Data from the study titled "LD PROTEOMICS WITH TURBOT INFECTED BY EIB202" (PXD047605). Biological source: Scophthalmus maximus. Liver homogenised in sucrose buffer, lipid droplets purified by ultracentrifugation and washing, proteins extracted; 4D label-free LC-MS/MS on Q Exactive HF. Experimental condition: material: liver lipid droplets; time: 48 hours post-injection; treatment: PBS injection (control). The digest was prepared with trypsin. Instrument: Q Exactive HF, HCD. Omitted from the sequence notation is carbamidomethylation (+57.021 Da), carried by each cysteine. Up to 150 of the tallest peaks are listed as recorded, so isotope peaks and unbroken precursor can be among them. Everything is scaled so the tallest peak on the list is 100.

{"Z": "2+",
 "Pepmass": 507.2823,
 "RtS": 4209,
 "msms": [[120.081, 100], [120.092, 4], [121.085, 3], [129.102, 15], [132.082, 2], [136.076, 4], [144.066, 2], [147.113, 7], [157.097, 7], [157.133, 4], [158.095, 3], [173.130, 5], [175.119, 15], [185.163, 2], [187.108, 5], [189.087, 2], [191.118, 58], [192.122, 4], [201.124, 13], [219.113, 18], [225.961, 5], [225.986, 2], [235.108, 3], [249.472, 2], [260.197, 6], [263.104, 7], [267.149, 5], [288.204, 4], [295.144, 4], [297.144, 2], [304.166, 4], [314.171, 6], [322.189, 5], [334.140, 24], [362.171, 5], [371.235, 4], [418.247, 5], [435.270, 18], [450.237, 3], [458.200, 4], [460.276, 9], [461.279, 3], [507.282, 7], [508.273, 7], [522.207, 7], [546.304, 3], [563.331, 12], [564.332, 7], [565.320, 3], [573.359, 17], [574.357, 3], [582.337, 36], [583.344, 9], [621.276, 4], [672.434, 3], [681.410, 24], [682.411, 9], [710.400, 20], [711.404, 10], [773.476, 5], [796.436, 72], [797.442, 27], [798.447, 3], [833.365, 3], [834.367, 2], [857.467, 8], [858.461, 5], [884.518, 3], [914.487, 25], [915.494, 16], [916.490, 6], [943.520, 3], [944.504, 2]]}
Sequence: VGFFQLFR, probability 0.99
Molecular formula: C51H72N12O10
Calculated mass: 1012.5494 Da
Precursor error: +0.6 ppm
Matched intensity: 38%
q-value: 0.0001
Neutral mass: 1012.550 Da
Residues whose order the peaks leave open: none
Explained peaks: 175.119: y1; 322.189: y2; 435.270: y3; 563.331: y4; 710.400: y5; 857.467: y6; 914.487: y7; 157.097: b2; 304.166: b3; 158.095: y1-NH3; 418.247: y3-NH3; 546.304: y4-NH3; 129.102: a2; 507.282: precursor^2; 120.081: Imm-F; 121.085: Imm-F isotope; 564.332: y4 isotope; 711.404: y5 isotope; 915.494: y7 isotope; 916.490: y7 2nd isotope
Likely also present: GVM[Oxidation]M[Oxidation]AVETVIAELK [z=3] - 147.113: y1; 260.197: y2; 460.276: y4; 522.207: b5; 573.359: y5; 621.276: b6; 672.434: y6; 773.476: y7